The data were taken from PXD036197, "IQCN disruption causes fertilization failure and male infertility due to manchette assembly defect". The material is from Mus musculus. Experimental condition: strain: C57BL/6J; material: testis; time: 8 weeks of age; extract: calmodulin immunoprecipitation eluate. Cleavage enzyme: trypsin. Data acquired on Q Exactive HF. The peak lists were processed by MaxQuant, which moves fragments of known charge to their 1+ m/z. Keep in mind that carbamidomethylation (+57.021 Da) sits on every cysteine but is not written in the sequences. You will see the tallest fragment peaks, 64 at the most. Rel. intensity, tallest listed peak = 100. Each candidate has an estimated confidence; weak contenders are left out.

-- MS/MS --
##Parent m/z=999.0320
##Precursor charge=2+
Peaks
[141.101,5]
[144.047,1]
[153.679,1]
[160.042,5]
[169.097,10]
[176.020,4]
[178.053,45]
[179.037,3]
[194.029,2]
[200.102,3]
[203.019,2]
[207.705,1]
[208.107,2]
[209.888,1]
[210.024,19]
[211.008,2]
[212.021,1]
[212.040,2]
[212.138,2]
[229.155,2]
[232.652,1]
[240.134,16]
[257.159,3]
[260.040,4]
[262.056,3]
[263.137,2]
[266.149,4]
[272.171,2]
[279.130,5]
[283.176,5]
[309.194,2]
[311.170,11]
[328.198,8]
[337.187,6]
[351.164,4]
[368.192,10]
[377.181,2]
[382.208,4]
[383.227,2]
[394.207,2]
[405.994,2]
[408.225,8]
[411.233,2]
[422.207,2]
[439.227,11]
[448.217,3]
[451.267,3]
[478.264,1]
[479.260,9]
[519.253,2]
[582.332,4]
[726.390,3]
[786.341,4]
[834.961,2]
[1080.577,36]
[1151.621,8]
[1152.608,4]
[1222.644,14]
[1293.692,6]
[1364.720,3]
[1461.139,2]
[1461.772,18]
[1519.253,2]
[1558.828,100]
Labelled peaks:
- a2, 141.101
- b2, 169.097
- AQ internal, 200.102
- a3, 212.138
- b3, 240.134
- PPA internal, 266.149
- y2, 272.171
- a4, 283.176
- b4, 311.170
- PPAA internal, 337.187
- PAAQ internal, 368.192
- PAAAA internal, 382.208
- AQPP internal, 394.207
- PPAAA internal, 408.225
- a5, 411.233
- b5-NH3, 422.207
- b5, 439.227
- PPAAAA internal, 479.260
- b6-NH3, 519.253
- y6, 582.332
- y8, 726.390
- y12, 1080.577
- y13, 1151.621
- y14, 1222.644
- y15, 1293.692
- y16, 1364.720
- y17, 1461.772
- y18, 1558.828
Rank 1: APAAQPPAAAAPSAVGSPAAAPR, 99%
Molecular formula: C87H141N27O27; Precursor error: +0.2 ppm; Bond coverage: 13 of 22